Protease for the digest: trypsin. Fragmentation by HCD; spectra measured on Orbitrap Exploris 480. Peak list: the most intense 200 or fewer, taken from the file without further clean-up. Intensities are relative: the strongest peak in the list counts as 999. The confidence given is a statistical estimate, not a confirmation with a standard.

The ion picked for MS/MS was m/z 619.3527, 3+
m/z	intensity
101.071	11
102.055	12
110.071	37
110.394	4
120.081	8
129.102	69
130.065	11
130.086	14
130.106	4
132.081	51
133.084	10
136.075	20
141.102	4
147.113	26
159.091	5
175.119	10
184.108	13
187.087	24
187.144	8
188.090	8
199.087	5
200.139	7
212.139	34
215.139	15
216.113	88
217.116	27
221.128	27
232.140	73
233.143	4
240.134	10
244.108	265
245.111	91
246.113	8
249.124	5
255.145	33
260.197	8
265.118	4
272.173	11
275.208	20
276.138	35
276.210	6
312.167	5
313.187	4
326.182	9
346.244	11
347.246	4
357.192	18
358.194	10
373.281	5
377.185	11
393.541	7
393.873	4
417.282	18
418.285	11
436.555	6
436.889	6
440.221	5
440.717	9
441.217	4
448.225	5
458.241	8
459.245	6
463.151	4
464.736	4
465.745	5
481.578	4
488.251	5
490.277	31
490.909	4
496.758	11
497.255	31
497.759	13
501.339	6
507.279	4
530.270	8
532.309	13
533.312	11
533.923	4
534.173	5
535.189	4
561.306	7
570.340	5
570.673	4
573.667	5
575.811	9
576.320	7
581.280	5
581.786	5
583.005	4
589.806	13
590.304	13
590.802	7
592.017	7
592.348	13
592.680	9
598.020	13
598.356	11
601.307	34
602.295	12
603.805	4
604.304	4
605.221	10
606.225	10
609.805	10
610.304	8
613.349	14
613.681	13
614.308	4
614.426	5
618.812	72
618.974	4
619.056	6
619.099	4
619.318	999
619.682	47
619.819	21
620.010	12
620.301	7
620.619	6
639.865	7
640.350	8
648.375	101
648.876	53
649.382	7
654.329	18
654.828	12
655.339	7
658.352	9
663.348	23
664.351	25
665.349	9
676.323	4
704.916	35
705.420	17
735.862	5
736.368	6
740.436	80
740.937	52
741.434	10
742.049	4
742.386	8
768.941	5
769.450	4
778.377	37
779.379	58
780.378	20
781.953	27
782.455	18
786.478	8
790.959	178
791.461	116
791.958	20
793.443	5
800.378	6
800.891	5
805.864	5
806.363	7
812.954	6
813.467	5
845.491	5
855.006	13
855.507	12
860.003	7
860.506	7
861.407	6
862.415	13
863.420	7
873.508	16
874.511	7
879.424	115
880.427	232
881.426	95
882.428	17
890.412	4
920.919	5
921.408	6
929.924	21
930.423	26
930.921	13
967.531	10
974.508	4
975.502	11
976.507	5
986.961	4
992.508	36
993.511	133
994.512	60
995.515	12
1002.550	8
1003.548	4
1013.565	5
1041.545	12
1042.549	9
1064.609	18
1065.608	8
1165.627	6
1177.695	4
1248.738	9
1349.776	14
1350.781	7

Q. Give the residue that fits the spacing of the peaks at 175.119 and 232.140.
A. Peak-to-peak difference 57.021; matches glycine (G), residue mass 57.021.

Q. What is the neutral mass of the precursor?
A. 1855.036 Da, the result of (m/z minus 1.00728) times 3.

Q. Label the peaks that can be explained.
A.
- 175.119: y1
- 232.140: y2
- 704.916: y13(2+)
- 740.436: y14(2+)
- 790.959: y15(2+)
- 855.006: y16(2+)
- 570.340: y16(3+)
- 276.138: b2
- 377.185: b3
- 448.225: b4
- 561.306: b5
- 648.375: b12(2+)
- 812.954: b15(2+)
- 967.531: y9-17
- 781.953: y15-18(2+)
- 212.139: b2-64
- 313.187: b3-64
- 640.350: b6-18
- 742.386: b7-17
- 639.865: b12-17(2+)
- 533.312: a5
- 598.020: precursor-64(3+)
- 613.349: precursor-18(3+)
- 233.143: y2 M+1
- 570.673: y16(3+) M+1
- 598.356: precursor-64(3+) M+1
- 613.681: precursor-18(3+) M+1
- 648.876: b12(2+) M+1
- 649.382: b12(2+) M+2
- 705.420: y13(2+) M+1
- 740.937: y14(2+) M+1
- 741.434: y14(2+) M+2
- 782.455: y15-18(2+) M+1
- 791.461: y15(2+) M+1
- 791.958: y15(2+) M+2
- 855.507: y16(2+) M+1

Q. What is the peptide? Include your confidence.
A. M[Oxidation]KTALPTIGIRPTIDGR, probability 0.99